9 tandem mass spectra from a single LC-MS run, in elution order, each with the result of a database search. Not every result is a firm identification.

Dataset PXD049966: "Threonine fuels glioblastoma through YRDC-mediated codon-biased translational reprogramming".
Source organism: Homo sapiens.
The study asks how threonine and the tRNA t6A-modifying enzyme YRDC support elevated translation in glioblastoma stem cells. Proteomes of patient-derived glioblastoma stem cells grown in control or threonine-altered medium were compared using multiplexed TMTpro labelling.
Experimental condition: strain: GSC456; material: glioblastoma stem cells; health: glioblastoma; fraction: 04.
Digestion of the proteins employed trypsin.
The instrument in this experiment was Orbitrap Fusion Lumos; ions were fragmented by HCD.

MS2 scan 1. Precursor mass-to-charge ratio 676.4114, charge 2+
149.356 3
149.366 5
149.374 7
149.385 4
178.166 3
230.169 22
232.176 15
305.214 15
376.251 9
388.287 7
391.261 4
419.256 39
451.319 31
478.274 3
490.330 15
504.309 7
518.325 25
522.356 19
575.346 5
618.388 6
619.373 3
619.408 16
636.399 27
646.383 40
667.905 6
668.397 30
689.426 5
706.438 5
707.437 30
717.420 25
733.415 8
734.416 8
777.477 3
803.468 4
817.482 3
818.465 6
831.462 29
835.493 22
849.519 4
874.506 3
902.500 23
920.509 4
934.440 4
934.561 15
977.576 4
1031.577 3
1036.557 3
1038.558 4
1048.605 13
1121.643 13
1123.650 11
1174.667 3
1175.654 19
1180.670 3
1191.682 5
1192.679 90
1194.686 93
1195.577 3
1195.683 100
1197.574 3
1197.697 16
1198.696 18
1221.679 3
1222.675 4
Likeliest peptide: [TMTpro]-AQAASPAK[TMTpro]
Certainty: near certain, 99%
Modifications: a TMTpro tag on the N-terminus and a TMTpro tag on K8
Molecular formula: C47[13C]14H104N12[15N]4O17
Share of listed intensity explained: 17%
Bonds covered: 7 of 7
From protein: Tyrosine-protein phosphatase non-receptor type 1 (PTPN1, P18031)
Species: Homo sapiens
Labelled peaks: whole tag at 305.214, b1 at 376.251, y1 at 451.319, b2 at 504.309, y2 at 522.356, b3 at 575.346, a4 at 618.388, y3 at 619.408, b4 at 646.383, precursor-NH3++ at 667.905, y4 at 706.438, b5 at 733.415, y5 at 777.477

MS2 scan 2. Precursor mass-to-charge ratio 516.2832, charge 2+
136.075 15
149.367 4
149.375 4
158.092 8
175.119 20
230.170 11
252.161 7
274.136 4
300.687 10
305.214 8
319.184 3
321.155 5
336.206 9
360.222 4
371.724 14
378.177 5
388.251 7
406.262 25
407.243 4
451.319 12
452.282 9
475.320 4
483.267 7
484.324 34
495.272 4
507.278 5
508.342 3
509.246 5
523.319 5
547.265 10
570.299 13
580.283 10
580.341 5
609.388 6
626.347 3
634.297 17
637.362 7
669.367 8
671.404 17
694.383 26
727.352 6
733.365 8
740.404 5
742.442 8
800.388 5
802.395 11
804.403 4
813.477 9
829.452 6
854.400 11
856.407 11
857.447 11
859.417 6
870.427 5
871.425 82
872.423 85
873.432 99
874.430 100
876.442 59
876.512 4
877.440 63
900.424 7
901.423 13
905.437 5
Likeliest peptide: [TMTpro]-FAGGGYR
Certainty: very likely, 85%
Modifications: a TMTpro tag on the N-terminus
Molecular formula: C41[13C]7H71N11[15N]2O12
Share of listed intensity explained: 15%
Bonds covered: 6 of 6
From protein: NSFL1 cofactor p47 (NSFL1C, Q9UNZ2)
Species: Homo sapiens
Labelled peaks: imm Y at 136.075, y1-NH3 at 158.092, y1 at 175.119, whole tag at 305.214, y2-NH3 at 321.155, y3-NH3 at 378.177, b1 at 452.282, precursor-H2O++ at 507.278, y5 at 509.246, b2 at 523.319, y6 at 580.283, b3 at 580.341, b4 at 637.362, b5 at 694.383, a6 at 829.452, b6 at 857.447

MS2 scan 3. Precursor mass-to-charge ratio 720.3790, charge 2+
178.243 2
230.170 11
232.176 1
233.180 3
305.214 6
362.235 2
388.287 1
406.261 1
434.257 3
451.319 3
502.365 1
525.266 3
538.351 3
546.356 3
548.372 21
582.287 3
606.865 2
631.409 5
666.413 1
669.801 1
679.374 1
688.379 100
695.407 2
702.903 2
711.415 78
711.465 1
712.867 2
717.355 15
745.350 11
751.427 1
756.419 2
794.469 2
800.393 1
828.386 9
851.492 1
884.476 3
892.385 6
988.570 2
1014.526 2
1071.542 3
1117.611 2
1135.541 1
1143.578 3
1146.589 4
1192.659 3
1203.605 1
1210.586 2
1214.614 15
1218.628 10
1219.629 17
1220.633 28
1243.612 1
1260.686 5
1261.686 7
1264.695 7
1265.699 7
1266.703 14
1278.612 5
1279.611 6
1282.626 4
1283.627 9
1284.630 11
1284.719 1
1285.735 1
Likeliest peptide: [TMTpro]-GM[Dioxidation]GYM[Oxidation]PK[TMTpro]
Certainty: toss-up, 40%
Labelled peaks: whole tag at 305.214, b1 at 362.235, y1 at 451.319, b2 at 525.266, y2 at 548.372, b3 at 582.287, y3-CH4SO at 631.409, precursor-CH4SO++ at 688.379, y3 at 695.407, a4 at 717.355, b4 at 745.350, y4-CH4SO at 794.469, b5-CH4SO at 828.386, y5-CH4SO at 851.492, b5 at 892.385, y6-CH4SO at 1014.526

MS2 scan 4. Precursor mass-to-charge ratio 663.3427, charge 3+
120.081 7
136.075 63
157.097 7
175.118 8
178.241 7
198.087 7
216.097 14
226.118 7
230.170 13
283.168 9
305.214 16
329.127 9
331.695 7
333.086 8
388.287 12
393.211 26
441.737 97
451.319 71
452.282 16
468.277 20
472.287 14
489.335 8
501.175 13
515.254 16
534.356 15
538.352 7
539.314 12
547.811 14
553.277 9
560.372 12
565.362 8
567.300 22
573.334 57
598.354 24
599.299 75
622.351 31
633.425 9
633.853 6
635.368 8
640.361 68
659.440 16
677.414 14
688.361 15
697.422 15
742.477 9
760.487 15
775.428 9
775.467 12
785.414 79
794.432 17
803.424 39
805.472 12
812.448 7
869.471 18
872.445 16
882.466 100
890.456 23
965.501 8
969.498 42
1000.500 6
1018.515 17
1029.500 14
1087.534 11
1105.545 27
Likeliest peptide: [TMTpro]-FSTYSQSPPDTPSLR as its M+1 isotope
Certainty: near certain, 99%
Modifications: a TMTpro tag on the N-terminus
Molecular formula: C82[13C]7H136N20[15N]2O29
Share of listed intensity explained: 59%
Bonds covered: 12 of 14
From protein: Rho family-interacting cell polarization regulator 1 (RIPOR1, Q6ZS17)
Species: Homo sapiens
Labelled peaks: imm F at 120.081, imm Y at 136.075, y1 at 175.118, internal SQ-H2O at 198.087, internal SQ at 216.097, whole tag at 305.214, y7++ at 393.211, y8++ at 441.737, b1 at 452.282, y4 at 472.287, b2 at 539.314, y5 at 573.334, b3-H2O at 622.351, b3 at 640.361, y6 at 688.361, a4 at 775.428, y7 at 785.414, b4 at 803.424, b5-H2O at 872.445, y8 at 882.466, b5 at 890.456, y9 at 969.498, b6-H2O at 1000.500, b6 at 1018.515, b7-H2O at 1087.534, b7 at 1105.545

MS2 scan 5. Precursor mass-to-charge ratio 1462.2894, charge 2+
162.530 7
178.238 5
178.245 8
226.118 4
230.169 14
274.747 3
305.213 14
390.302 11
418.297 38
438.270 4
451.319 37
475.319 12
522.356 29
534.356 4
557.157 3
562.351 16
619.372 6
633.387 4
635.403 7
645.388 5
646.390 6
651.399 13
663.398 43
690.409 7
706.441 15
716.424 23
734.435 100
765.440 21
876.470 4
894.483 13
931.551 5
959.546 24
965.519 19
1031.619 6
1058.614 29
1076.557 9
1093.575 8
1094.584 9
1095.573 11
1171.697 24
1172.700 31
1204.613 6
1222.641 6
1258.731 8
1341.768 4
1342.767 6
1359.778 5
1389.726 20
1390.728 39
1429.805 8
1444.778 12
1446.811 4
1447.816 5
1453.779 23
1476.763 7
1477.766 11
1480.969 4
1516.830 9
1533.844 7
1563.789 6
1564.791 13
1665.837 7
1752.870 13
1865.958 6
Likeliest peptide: [TMTpro]-LGSTAPQVLSTSSPAQQAENEAK[TMTpro] as its M+1 isotope
Certainty: near certain, 98%
Modifications: a TMTpro tag on the N-terminus and a TMTpro tag on K23
Molecular formula: C112[13C]14H210N30[15N]4O44
Share of listed intensity explained: 82%
Bonds covered: 19 of 22
From protein: NSFL1 cofactor p47 (NSFL1C, Q9UNZ2)
Species: Homo sapiens
Labelled peaks: internal PQ at 226.118, whole tag at 305.213, a1 at 390.302, b1 at 418.297, internal PQVL at 438.270, y1 at 451.319, b2 at 475.319, y2 at 522.356, a3 at 534.356, b3 at 562.351, y3-H2O at 633.387, a4 at 635.403, b4-H2O at 645.388, b4-H2O isotope at 646.390, y3 at 651.399, b4 at 663.398, a5 at 706.441, b5-H2O at 716.424, b5 at 734.435, y4 at 765.440, y5-H2O at 876.470, y5 at 894.483, a7 at 931.551, b7 at 959.546, y6 at 965.519, b8 at 1058.614, y7-NH3 at 1076.557, y7 at 1093.575, y7 isotope at 1094.584, b9 at 1171.697, b9 isotope at 1172.700, y8-NH3 at 1204.613, b10 at 1258.731, b11-H2O at 1341.768, b11-H2O isotope at 1342.767, b11 at 1359.778, y10 at 1389.726, y10 isotope at 1390.728, b12 at 1446.811, b12 isotope at 1447.816, y11 at 1476.763, y11 isotope at 1477.766, b13 at 1533.844, y12 at 1563.789, y12 isotope at 1564.791

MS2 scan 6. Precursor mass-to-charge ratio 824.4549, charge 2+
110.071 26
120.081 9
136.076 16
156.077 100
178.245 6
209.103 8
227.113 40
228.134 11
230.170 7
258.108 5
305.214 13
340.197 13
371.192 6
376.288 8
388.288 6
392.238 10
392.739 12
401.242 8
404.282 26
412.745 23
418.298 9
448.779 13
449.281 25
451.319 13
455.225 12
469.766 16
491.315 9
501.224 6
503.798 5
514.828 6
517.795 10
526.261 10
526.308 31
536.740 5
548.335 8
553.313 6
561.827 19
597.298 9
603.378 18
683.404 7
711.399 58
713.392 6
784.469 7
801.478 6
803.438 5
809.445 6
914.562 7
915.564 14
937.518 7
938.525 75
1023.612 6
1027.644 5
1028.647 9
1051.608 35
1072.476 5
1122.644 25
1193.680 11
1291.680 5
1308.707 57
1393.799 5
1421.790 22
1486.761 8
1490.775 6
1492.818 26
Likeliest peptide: [TMTpro]-VSGYLNLAADLAH
Certainty: near certain, 99%
Modifications: a TMTpro tag on the N-terminus
Molecular formula: C68[13C]7H119N17[15N]2O22
Share of listed intensity explained: 65%
Bonds covered: 11 of 12
From protein: Zinc transporter SLC39A7 (SLC39A7, Q92504)
Species: Homo sapiens
Labelled peaks: imm H at 110.071, imm Y at 136.076, y1 at 156.077, y2-H2O at 209.103, y2 at 227.113, internal LN at 228.134, internal AAD at 258.108, whole tag at 305.214, y3 at 340.197, internal LAAD at 371.192, a1 at 376.288, b1 at 404.282, y4 at 455.225, b2 at 491.315, y5 at 526.261, b3 at 548.335, y6 at 597.298, a4 at 683.404, b4 at 711.399, b6 at 938.525, a7 at 1023.612, b7 at 1051.608, b8 at 1122.644, b9 at 1193.680, b10-NH3 at 1291.680, b10 at 1308.707, a11 at 1393.799, b11 at 1421.790, b12 at 1492.818

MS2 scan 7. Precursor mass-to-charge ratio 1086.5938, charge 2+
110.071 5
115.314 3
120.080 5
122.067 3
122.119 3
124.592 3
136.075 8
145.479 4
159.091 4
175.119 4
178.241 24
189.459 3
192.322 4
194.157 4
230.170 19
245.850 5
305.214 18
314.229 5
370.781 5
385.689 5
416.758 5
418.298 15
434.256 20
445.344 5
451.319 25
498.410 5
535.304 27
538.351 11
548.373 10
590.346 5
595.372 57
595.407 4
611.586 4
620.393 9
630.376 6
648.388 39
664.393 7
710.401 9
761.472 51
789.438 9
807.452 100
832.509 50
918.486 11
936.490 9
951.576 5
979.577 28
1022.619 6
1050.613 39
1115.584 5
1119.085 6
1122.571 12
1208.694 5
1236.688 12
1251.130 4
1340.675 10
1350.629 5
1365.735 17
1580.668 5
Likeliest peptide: [TMTpro]-ETIIAFAWEPN[Deamidated]GSK[TMTpro]
Certainty: near certain, 99%
Modifications: a TMTpro tag on the N-terminus, deamidation on N11 and a TMTpro tag on K14
Molecular formula: C88[13C]14H156N18[15N]4O29
Share of listed intensity explained: 76%
Bonds covered: 13 of 13
From protein: Eukaryotic translation initiation factor 3 subunit B (EIF3B, P55884)
Species: Homo sapiens
Labelled peaks: imm F at 120.080, imm W at 159.091, whole tag at 305.214, b1 at 434.256, y1 at 451.319, b2 at 535.304, y2 at 538.351, y3 at 595.372, a3 at 620.393, b3-H2O at 630.376, b3 at 648.388, y4 at 710.401, b4 at 761.472, y5-H2O at 789.438, y5 at 807.452, b5 at 832.509, y6-H2O at 918.486, y6 at 936.490, a6 at 951.576, b6 at 979.577, a7 at 1022.619, b7 at 1050.613, y7 at 1122.571, a8 at 1208.694, b8 at 1236.688, y9 at 1340.675, b9 at 1365.735

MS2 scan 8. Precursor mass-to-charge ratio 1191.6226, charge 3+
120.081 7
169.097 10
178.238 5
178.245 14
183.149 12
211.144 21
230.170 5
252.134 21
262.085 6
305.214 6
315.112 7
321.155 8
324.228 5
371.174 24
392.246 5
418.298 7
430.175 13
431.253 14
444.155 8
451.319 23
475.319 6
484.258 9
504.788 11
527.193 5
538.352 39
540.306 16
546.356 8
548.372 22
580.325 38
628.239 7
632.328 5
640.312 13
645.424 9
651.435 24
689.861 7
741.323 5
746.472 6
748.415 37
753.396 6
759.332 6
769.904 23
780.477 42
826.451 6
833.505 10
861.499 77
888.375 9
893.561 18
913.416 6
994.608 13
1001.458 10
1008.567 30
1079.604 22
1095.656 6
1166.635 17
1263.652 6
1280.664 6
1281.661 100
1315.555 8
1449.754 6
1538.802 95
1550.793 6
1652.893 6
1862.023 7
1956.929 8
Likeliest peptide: [TMTpro]-SSTPAIFASDPATC[Carbamidomethyl]PIIPGC[Carbamidomethyl]ETTIEISK[TMTpro] as its M+1 isotope
Certainty: near certain, 99%
Modifications: a TMTpro tag on the N-terminus, carbamidomethylation on C14, carbamidomethylation on C20 and a TMTpro tag on K28
Molecular formula: C144[13C]14H257N33[15N]4O51S2
Share of listed intensity explained: 76%
Bonds covered: 20 of 27
From protein: Multiple PDZ domain protein (MPDZ, O75970)
Species: Homo sapiens
Labelled peaks: imm F at 120.081, internal PA at 169.097, internal PI-CO at 183.149, internal PI at 211.144, internal TC[Carbamidomethyl] at 262.085, whole tag at 305.214, internal PGC[Carbamidomethyl] at 315.112, internal PII at 324.228, internal C[Carbamidomethyl]PI at 371.174, b1 at 392.246, internal PATC[Carbamidomethyl] at 430.175, internal PGC[Carbamidomethyl]E at 444.155, y1 at 451.319, internal C[Carbamidomethyl]PII at 484.258, y2 at 538.352, b3 at 580.325, internal PATC[Carbamidomethyl]PI at 640.312, y3 at 651.435, b5 at 748.415, y11++ at 769.904, y4 at 780.477, y12++ at 826.451, a6 at 833.505, b6 at 861.499, y5 at 893.561, y6 at 994.608, b7 at 1008.567, b8 at 1079.604, y7 at 1095.656, b9 at 1166.635, b10-H2O at 1263.652, b10 at 1281.661, b12 at 1449.754, y11 at 1538.802, b13 at 1550.793, y14 at 1862.023

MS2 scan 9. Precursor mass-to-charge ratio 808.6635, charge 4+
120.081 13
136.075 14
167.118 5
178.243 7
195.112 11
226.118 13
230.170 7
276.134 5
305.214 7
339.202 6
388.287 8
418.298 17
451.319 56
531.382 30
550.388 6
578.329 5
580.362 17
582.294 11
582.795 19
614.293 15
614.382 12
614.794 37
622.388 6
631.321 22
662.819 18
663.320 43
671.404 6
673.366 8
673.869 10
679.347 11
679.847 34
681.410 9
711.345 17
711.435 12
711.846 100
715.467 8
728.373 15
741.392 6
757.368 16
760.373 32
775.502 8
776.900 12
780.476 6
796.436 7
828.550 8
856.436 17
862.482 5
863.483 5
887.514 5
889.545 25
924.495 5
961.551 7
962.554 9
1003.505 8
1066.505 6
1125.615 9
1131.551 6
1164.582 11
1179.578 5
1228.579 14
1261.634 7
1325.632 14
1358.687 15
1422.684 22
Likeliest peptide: [TMTpro]-LLPFNPQLFQNNC[Carbamidomethyl]GETEQDTEK[TMTpro] as its M+1 isotope
Certainty: very likely, 90%
Modifications: a TMTpro tag on the N-terminus, carbamidomethylation on C13 and a TMTpro tag on K22
Molecular formula: C129[13C]14H222N32[15N]4O46S
Share of listed intensity explained: 25%
Bonds covered: 9 of 21
From protein: Endonuclease domain-containing 1 protein (ENDOD1, O94919)
Species: Homo sapiens
Labelled peaks: imm F at 120.081, whole tag at 305.214, internal PQL at 339.202, b1 at 418.298, y1 at 451.319, b2 at 531.382, y2 at 580.362, y3 at 681.410, internal PQLFQN at 728.373, b4 at 775.502, y4 at 796.436, b5 at 889.545, y5 at 924.495, y18++ at 1228.579